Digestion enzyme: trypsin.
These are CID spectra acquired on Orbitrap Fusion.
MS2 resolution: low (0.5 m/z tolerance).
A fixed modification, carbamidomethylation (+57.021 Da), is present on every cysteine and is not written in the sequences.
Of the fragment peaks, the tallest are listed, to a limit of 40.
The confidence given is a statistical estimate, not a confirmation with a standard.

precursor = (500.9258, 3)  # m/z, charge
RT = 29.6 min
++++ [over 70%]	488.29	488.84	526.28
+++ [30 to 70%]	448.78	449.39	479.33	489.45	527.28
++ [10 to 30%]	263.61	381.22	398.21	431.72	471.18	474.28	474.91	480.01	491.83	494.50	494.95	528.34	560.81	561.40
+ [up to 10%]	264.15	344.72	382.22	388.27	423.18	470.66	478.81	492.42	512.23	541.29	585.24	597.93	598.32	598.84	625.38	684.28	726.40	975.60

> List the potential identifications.
KHDPPLSSIPCLH - 0.99

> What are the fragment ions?
| m/z | ion |
|---|---|
| 263.61 | y4^2 |
| 344.72 | b6^2 |
| 381.22 | b3 |
| 382.22 | b3 M+1 |
| 388.27 | b7^2 |
| 398.21 | y7-18^2 |
| 431.72 | b8^2 |
| 449.39 | b12^3 |
| 479.33 | b9-18^2 |
| 488.29 | b9^2 |
| 494.95 | p-18^3 |
| 512.23 | y9^2 |
| 526.28 | y4 |
| 527.28 | y4 M+1 |
| 560.81 | y10^2 |
| 726.40 | y6 |
| 975.60 | b9 |

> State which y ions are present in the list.
y4, y6, y9 and y10.

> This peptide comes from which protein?
Microprocessor complex subunit DGCR8 (DGCR8, Q8WYQ5), residues 342 to 354.

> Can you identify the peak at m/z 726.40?
The m/z 726.40 peak is y6, meaning the last 6 residues (SIPCLH), charge 1+.

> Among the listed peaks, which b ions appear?
b3, b6, b7, b8, b9 and b12.